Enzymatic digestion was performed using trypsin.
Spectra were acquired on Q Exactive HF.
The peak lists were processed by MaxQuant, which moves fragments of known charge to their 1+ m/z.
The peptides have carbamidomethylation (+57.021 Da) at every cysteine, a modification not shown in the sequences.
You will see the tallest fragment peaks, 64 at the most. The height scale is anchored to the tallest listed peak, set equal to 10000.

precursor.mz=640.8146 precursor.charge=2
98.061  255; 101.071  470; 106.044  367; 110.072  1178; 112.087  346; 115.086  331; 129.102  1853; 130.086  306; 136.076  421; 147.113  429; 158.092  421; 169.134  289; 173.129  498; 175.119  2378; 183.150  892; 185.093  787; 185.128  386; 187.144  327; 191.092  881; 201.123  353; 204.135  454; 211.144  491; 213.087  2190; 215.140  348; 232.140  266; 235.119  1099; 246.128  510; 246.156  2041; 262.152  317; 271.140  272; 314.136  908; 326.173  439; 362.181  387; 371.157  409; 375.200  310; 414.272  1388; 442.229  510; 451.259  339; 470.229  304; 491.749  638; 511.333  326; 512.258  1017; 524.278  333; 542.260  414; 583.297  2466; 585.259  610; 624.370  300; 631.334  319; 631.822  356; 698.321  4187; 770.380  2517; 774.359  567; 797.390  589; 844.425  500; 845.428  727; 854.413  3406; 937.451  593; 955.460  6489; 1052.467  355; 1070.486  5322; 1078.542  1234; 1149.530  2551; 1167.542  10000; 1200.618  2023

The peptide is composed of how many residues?
The peptide is 12 residues long.

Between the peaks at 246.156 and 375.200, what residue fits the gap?
The gap equals 129.044 and corresponds to glutamate (E), which has a residue mass of 129.043.

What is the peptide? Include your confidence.
IPDTGVDAHEAR [very strong]

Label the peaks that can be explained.
Imm-H	110.072
Imm-R-NH3	112.087
y1-NH3	158.092
y1	175.119
a2	183.150
internal PD-CO	185.093
b2	211.144
internal PD	213.087
y2	246.156
internal PDT	314.136
b3	326.173
internal PDTG	371.157
y3	375.200
internal PDTGV	470.229
y4	512.258
y5	583.297
y6	698.321
y7	797.390
y8	854.413
y9-H2O	937.451
y9	955.460
y10-H2O	1052.467
y10	1070.486
y11-H2O	1149.530
y11	1167.542

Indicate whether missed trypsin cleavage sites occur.
No.

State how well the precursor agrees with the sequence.
We calculate m/z 640.8151, so the error is -0.8 ppm.

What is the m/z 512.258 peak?
The ion y4 accounts for m/z 512.258: the last 4 residues (HEAR), charge 1+.